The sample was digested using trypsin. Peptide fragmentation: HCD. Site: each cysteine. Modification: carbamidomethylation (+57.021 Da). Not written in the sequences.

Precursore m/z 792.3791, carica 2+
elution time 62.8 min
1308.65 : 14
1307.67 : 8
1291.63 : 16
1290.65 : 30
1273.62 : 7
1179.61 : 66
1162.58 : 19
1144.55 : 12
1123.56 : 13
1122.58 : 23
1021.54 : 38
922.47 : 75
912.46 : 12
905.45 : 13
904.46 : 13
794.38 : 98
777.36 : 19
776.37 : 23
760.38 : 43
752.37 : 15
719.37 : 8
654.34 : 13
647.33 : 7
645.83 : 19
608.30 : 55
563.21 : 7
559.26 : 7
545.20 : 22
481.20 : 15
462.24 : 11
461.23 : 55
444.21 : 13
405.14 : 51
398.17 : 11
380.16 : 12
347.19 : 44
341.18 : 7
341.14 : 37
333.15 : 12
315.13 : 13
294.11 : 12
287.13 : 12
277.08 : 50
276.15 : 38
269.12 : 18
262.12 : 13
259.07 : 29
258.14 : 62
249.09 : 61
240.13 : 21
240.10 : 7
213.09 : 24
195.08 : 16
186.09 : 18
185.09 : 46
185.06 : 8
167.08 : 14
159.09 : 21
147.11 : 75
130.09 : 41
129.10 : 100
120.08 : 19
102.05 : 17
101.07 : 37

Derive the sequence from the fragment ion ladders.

The precursor sits at m/z 792.3791 with charge 2+, so the neutral mass is 1582.744 Da.

y series, read from the C-terminus, starting from water plus a proton (19.018):
y1 147.11: +128.09 = K
y2 276.15: +129.04 = E
y3 347.19: +71.04 = A
y4 461.23: +114.04 = N
y5 608.30: +147.07 = F
y6 794.38: +186.08 = W
y7 922.47: +128.09 = K
y8 1021.54: +99.07 = V
y9 1122.58: +101.04 = T
y10 1179.61: +57.03 = G
y11 1307.67: +128.06 = Q
The whole peptide (MH+) lies 276.08 above the last y ion, matching possibly E + M(+15.99)

b ladder (N-terminus first), start = proton (1.007):
b2 277.08: +276.07 = possibly E + M(+15.99)
b3 405.14: +128.06 = Q
b5 563.21: +158.07 = possibly A + S, or G + T

Together the steps give [276.07]QGTVKWFNAEK, with each open stretch written as its mass.

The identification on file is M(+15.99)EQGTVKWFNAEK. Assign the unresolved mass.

M(+15.99)E accounts for the 276.07 gap (calc. 276.078).
Its calculated mass is 1582.745 Da, and the precursor gives 1582.744.

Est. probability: 99%
Marked peaks:
ion	m/z
imm. Q	101.07
imm. E	102.05
imm. F	120.08
y1-18	129.10
y1-17	130.09
y1	147.11
imm. W	159.09
internal QG	186.09
b2-64	213.09
a2	249.09
y2-18	258.14
b2-18	259.07
internal FN	262.12
internal QGT-18	269.12
y2	276.15
b2	277.08
internal QGT	287.13
internal EQG	315.13
internal FNA	333.15
b3-64	341.14
y3	347.19
b4-64	398.17
b3	405.14
y4-17	444.21
y4	461.23
b5-18	545.20
b5	563.21
y5	608.30
y11-17(2+)	645.83
y11(2+)	654.34
prec-64(2+)	760.38
y6-18	776.37
y6-17	777.36
y6	794.38
y7-18	904.46
y7-17	905.45
b8-64	912.46
y7	922.47
y8	1021.54
y9	1122.58
y10-17	1162.58
y10	1179.61
y11-17	1290.65
y11	1307.67